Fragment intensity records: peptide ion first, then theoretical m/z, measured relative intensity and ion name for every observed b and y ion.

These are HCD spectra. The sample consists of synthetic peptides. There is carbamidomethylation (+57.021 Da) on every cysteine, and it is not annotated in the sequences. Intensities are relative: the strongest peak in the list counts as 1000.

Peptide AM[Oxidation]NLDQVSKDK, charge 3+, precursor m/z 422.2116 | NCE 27
147.11 (147) <y1>;
219.08 (306) <b2>;
239.14 (76) <y4++>;
262.14 (260) <y2>;
288.67 (71) <y5++>;
333.12 (166) <b3>;
352.70 (83) <y6++>;
390.23 (115) <y3>;
410.21 (198) <y7++>;
446.21 (165) <b4>;
466.76 (267) <y8++>;
477.27 (1000) <y4>;
523.78 (970) <y9++>;
559.76 (12) <b10++>;
561.23 (190) <b5>;
576.34 (404) <y5>;
597.30 (345) <y10++>;
689.29 (90) <b6>;
704.39 (161) <y6>;
819.42 (481) <y7>;
932.50 (58) <y8>;
1046.55 (11) <y9>

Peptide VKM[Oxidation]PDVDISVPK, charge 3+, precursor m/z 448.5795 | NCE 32
147.11 (72) <y1>;
188.11 (1) <b3++>;
215.64 (2) <y4++>;
228.17 (118) <b2>;
244.17 (1000) <y2>;
272.18 (16) <y5++>;
294.15 (130) <b5++>;
343.23 (70) <y3>;
343.68 (7) <b6++>;
375.21 (97) <b3>;
401.19 (51) <b7++>;
430.27 (302) <y4>;
457.74 (2) <b8++>;
485.27 (12) <y9++>;
501.25 (2) <b9++>;
543.35 (135) <y5>;
558.78 (8) <y10++>;
587.29 (179) <b5>;
622.83 (38) <y11++>;
658.38 (172) <y6>;
686.35 (30) <b6>;
757.45 (29) <y7>;
801.38 (128) <b7>;
872.47 (8) <y8>;
914.47 (5) <b8>;
969.53 (46) <y9>;
1001.50 (13) <b9>

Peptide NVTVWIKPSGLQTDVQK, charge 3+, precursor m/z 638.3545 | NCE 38
147.11 (426) <y1>;
214.12 (561) <b2>;
275.17 (201) <y2>;
315.17 (222) <b3>;
374.24 (181) <y3>;
414.23 (45) <b4>;
489.27 (131) <y4>;
536.79 (105) <y10++>;
590.31 (214) <y5>;
600.83 (229) <y11++>;
718.37 (116) <y6>;
750.41 (98) <y13++>;
888.48 (107) <y8>;
975.51 (138) <y9>;
1072.56 (1000) <y10>;
1200.66 (218) <y11>

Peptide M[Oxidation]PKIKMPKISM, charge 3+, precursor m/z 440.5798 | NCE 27
150.06 (235) <y1>;
237.09 (146) <y2>;
288.16 (230) <y5++>;
307.69 (97) <b5++>;
353.68 (97) <y6++>;
373.21 (398) <b6++>;
474.27 (51) <y8++>;
485.78 (58) <b8++>;
486.27 (150) <b4>;
542.32 (142) <b9++>;
575.32 (1000) <y5>;
585.84 (161) <b10++>;
586.85 (166) <y10++>;
614.37 (155) <b5>;
706.36 (143) <y6>

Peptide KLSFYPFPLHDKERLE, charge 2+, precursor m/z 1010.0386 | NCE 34
148.06 (21) <y1>;
242.19 (131) <b2>;
329.22 (96) <b3>;
417.25 (208) <y3>;
476.29 (86) <b4>;
520.28 (35) <y8++>;
546.29 (54) <y4>;
568.81 (348) <y9++>;
639.35 (234) <b5>;
642.34 (113) <y10++>;
674.38 (611) <y5>;
690.87 (212) <y11++>;
736.40 (31) <b6>;
737.40 (23) <b12++>;
772.40 (193) <y12++>;
789.41 (198) <y6>;
845.93 (24) <y13++>;
879.97 (23) <b14++>;
883.47 (76) <b7>;
889.45 (134) <y14++>;
926.47 (197) <y7>;
936.51 (39) <b15++>;
945.99 (58) <y15++>;
1039.55 (59) <y8>;
1136.61 (697) <y9>;
1283.67 (125) <y10>;
1345.69 (35) <b11>;
1380.73 (1000) <y11>;
1543.79 (84) <y12>

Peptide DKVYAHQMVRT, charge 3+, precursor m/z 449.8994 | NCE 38
120.07 (41) <y1>;
244.13 (217) <b2>;
276.17 (181) <y2>;
289.15 (5) <b5++>;
317.67 (7) <y5++>;
343.20 (131) <b3>;
357.68 (17) <b6++>;
375.24 (252) <y3>;
386.20 (970) <y6++>;
421.71 (295) <b7++>;
421.72 (295) <y7++>;
503.25 (256) <y8++>;
506.28 (703) <y4>;
552.78 (114) <y9++>;
577.30 (54) <b5>;
634.33 (1000) <y5>;
714.36 (30) <b6>;
771.39 (273) <y6>;
842.42 (285) <b7>;
842.43 (285) <y7>;
1005.49 (84) <y8>

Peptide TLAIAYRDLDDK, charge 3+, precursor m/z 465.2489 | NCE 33
147.11 (777) <y1>;
215.14 (678) <b2>;
262.14 (1000) <y2>;
286.18 (131) <b3>;
303.14 (16) <y5++>;
377.17 (119) <y3>;
381.19 (15) <y6++>;
395.23 (38) <b7++>;
462.72 (46) <y7++>;
490.25 (116) <y4>;
498.24 (362) <y8++>;
554.79 (355) <y9++>;
590.30 (995) <y10++>;
605.28 (41) <y5>;
646.85 (86) <y11++>;
761.38 (58) <y6>;
924.44 (131) <y7>;
995.48 (488) <y8>;
1108.56 (30) <y9>

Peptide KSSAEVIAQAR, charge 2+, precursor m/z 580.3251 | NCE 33
175.12 (231) <y1>;
216.13 (206) <b2>;
246.16 (69) <y2>;
303.17 (58) <b3>;
374.20 (137) <b4>;
374.21 (137) <y3>;
393.72 (8) <b8++>;
393.73 (8) <y7++>;
445.25 (370) <y4>;
503.25 (87) <b5>;
558.34 (555) <y5>;
602.31 (112) <b6>;
657.40 (501) <y6>;
715.40 (62) <b7>;
786.44 (452) <b8>;
786.45 (452) <y7>;
857.48 (296) <y8>;
914.49 (13) <b9>;
944.52 (668) <y9>;
985.53 (8) <b10>;
1031.55 (1000) <y10>

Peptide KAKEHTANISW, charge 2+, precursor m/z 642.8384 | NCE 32
200.14 (132) <b2>;
205.10 (838) <y1>;
292.13 (1000) <y2>;
328.23 (53) <b3>;
383.71 (59) <b7++>;
440.74 (655) <b8++>;
457.28 (44) <b4>;
497.28 (376) <b9++>;
540.79 (362) <b10++>;
594.34 (112) <b5>;
695.38 (81) <b6>;
766.42 (148) <b7>;
880.46 (334) <b8>;
993.55 (425) <b9>;
1080.58 (153) <b10>

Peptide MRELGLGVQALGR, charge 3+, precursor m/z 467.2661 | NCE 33
173.12 (22) <y3++>;
175.12 (109) <y1>;
208.63 (4) <y4++>;
232.14 (240) <y2>;
272.66 (24) <y5++>;
288.15 (32) <b2>;
294.15 (6) <b5++>;
322.20 (7) <y6++>;
345.22 (296) <y3>;
350.69 (6) <b6++>;
379.20 (18) <b7++>;
416.26 (738) <y4>;
417.19 (29) <b3>;
428.74 (11) <b8++>;
492.77 (4) <b9++>;
528.29 (85) <b10++>;
530.28 (32) <b4>;
544.32 (865) <y5>;
587.30 (320) <b5>;
634.88 (4) <y12++>;
643.39 (65) <y6>;
700.41 (269) <y7>;
757.40 (1000) <b7>;
813.49 (2) <y8>;
856.47 (153) <b8>;
870.52 (2) <y9>;
984.53 (15) <b9>;
1055.57 (9) <b10>

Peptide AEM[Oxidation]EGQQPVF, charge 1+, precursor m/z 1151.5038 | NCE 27
166.09 (12) <y1>;
201.09 (22) <b2>;
265.15 (108) <y2>;
348.12 (188) <b3>;
362.21 (216) <y3>;
477.16 (219) <b4>;
490.27 (203) <y4>;
534.19 (172) <b5>;
618.32 (25) <y5>;
662.24 (542) <b6>;
675.35 (12) <y6>;
790.30 (1000) <b7>;
804.39 (25) <y7>;
887.36 (65) <b8>;
951.42 (38) <y8>;
986.42 (152) <b9>

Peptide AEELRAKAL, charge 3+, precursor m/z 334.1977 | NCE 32
132.10 (1000) <y1>;
201.09 (226) <b2>;
203.14 (435) <y2>;
279.69 (66) <y5++>;
331.23 (84) <y3>;
336.23 (156) <y6++>;
399.73 (298) <b7++>;
400.75 (125) <y7++>;
402.27 (57) <y4>;
465.27 (78) <y8++>;
558.37 (364) <y5>;
599.31 (158) <b5>;
671.46 (287) <y6>;
798.45 (279) <b7>;
800.50 (167) <y7>